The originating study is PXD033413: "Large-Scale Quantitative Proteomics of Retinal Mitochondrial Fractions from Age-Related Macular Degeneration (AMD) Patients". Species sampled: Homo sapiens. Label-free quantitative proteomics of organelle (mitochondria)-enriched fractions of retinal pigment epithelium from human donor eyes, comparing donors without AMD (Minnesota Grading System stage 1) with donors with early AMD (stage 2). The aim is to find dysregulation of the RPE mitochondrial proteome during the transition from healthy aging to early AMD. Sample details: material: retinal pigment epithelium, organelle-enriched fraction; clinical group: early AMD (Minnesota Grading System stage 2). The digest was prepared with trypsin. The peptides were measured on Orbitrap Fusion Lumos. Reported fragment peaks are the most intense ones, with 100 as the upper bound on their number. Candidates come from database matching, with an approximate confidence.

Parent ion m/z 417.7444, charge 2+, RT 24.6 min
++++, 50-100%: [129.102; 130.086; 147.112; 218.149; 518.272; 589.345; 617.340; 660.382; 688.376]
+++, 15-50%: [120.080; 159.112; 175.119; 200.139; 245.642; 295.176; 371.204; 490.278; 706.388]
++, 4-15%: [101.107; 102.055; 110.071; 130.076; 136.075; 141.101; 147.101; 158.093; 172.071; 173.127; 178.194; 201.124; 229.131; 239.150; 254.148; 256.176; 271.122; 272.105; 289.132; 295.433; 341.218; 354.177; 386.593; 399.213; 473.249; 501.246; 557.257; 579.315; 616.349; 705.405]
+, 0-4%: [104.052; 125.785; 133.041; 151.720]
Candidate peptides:
#1 VRDFVAK - confident, 99%
Chemical formula: C38H63N11O10 | Calculated monoisotopic mass: 833.4759 Da | Mass error: -2.0 ppm | Matched intensity: 76% | Cleavages seen: 5 of 6 | Observed mass: 833.474 Da
Explained peaks:
mz,ion
101.107,imm(K)
120.080,imm(F)
129.102,y1-H2O+
130.086,y1-NH3+
147.112,y1+
200.139,y2-H2O+
201.124,y2-NH3+
218.149,y2+
239.150,b2-NH3+
256.176,b2+
354.177,b3-NH3+
371.204,b3+
490.278,a4+
501.246,b4-NH3+
518.272,b4+
579.315,y5+
589.345,a5+
617.340,b5+
660.382,a6+
688.376,b6+